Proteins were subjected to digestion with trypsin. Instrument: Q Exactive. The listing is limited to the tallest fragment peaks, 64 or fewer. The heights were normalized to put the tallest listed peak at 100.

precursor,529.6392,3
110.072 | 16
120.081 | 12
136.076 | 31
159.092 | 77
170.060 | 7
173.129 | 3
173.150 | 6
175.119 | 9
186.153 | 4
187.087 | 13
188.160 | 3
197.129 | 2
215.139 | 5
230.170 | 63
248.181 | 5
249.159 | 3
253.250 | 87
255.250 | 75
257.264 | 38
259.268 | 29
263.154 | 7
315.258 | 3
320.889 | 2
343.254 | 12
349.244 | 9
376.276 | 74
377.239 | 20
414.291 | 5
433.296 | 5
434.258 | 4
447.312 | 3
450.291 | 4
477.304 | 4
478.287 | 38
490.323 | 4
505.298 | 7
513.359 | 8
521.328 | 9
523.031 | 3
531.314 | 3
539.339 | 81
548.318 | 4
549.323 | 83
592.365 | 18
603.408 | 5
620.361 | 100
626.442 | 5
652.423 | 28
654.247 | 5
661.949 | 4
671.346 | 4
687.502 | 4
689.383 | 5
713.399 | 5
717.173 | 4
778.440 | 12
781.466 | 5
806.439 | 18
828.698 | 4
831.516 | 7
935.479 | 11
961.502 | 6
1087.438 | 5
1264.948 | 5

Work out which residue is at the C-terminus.
Lysine, i.e. K.

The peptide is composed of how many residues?
It contains 9 residues.

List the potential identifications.
(+229.16)-FTAAWELYK(+229.16)
Posterior probability: 0.99

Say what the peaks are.
imm(F) = 120.081 | imm(Y) = 136.076 | imm(W) = 159.092 | tag ion = 230.170 | a1 = 349.244 | y1 = 376.276 | b1 = 377.239 | a2 = 450.291 | b2 = 478.287 | a3 = 521.328 | b3-18 = 531.314 | y2 = 539.339 | b3 = 549.323 | a4 = 592.365 | b4 = 620.361 | y3 = 652.423 | a5 = 778.440 | y4 = 781.466 | b5 = 806.439 | b6 = 935.479

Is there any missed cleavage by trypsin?
There are none.

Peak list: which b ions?
b1, b2, b3, b4, b5 and b6.